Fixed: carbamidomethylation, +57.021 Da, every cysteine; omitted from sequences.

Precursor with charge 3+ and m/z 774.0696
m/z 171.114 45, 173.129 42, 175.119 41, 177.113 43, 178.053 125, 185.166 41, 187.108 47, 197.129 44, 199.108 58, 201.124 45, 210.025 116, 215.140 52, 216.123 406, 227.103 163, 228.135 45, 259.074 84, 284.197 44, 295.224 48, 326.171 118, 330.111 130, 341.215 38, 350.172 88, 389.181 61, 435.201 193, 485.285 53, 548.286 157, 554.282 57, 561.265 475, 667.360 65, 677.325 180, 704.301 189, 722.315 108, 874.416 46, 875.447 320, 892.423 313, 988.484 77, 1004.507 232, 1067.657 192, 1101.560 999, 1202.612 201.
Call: EM[+15.9949]AFNLLGLLTPEVVELCQK - good
PTMs: oxidation on M2
Formula: C103H170N24O32S2
Share of listed intensity explained: 62%
Backbone bonds with an ion: 8 of 19
Source protein: Fatty acid synthase subunit alpha (FAS2, P19097)
Protein's organism: Saccharomyces cerevisiae
Observed mass: 2319.187 Da
Explained peaks:
1101.560 y9
892.423 b8
1004.507 y8
1202.612 y10
435.201 y3
704.301 b6-H2O
677.325 y5
227.103 PE internal
548.286 y4
330.111 b3-H2O
326.171 PEV internal
722.315 b6
259.074 b2-H2O
988.484 b9-NH3
199.108 TP internal
554.282 PEVVE internal
215.140 LT internal
874.416 b8-H2O
228.135 NL internal
171.114 LG internal
284.197 LLG internal
197.129 LT-H2O internal
341.215 NLL internal

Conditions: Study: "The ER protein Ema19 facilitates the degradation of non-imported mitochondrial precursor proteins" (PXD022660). The study's record names Chlamydomonas reinhardtii and Saccharomyces cerevisiae. Experimental condition: material: cell lysate; medium: full medium with 2% glucose; extract: GFP-Trap co-immunoprecipitation, on-bead tryptic digest. Digested with trypsin. MS/MS acquired on Q Exactive HF. Fragment m/z values are singly charged equivalents where a charge could be assigned, and as recorded otherwise.